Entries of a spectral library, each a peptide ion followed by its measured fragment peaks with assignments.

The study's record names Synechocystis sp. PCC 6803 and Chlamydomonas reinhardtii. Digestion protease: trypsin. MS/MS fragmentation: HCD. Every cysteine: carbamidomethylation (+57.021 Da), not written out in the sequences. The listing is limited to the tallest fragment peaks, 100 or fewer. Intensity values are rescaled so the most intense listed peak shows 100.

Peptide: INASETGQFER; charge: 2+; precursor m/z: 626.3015
169.48|8  226.27|100  228.13|10 [b2]  249.05|7  293.92|7
577.53|7  611.73|8  636.31|9 [y5]  723.99|7  737.35|13 [y6]
866.40|11 [y7]  953.43|25 [y8]  1024.47|17 [y9]  1138.49|7 [y10]  1198.42|9
ID confidence: 99%